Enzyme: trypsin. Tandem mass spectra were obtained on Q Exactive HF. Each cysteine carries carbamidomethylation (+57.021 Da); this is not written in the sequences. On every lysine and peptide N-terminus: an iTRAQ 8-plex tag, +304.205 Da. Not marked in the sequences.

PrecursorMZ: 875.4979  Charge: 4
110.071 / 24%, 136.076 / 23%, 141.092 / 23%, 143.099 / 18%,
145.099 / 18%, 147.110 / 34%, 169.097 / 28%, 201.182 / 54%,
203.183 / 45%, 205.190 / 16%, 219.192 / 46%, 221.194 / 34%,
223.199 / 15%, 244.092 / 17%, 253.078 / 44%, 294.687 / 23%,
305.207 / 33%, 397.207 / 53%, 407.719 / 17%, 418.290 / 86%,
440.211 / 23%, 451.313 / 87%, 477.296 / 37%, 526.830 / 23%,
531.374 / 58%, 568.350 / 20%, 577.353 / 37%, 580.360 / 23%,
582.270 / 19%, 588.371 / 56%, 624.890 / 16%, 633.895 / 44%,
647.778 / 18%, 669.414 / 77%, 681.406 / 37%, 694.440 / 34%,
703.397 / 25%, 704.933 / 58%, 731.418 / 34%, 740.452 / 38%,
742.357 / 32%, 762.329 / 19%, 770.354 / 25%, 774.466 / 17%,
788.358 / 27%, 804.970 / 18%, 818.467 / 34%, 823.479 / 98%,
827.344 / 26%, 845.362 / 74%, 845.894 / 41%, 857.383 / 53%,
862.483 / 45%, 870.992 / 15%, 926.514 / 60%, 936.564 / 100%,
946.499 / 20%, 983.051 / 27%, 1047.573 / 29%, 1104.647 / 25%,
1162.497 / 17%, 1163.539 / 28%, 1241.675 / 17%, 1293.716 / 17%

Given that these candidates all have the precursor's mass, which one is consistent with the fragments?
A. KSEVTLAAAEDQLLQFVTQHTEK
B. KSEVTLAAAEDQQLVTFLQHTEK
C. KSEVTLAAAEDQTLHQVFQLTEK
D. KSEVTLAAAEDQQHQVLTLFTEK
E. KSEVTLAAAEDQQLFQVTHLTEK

A, namely KSEVTLAAAEDQLLQFVTQHTEK. A count of matched b and y ions gives 17 for A, 14 for B, 13 for C, 13 for D and 13 for E.

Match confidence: 0.99
Peak annotations: 451.313 is y1; 580.360 is y2; 681.406 is y3; 818.467 is y4; 1047.573 is y6; 1293.716 is y8; 477.296 is b3²⁺; 526.830 is b4²⁺; 577.353 is b5²⁺; 633.895 is b6²⁺; 669.414 is b7²⁺; 704.933 is b8²⁺; 740.452 is b9²⁺; 804.970 is b10²⁺; 862.483 is b11²⁺; 926.514 is b12²⁺; 983.051 is b13²⁺; 936.564 is b3-NH3; 568.350 is b5-H2O²⁺; 624.890 is b6-H2O²⁺; 870.992 is prec-H2O⁴⁺; 110.071 is H immonium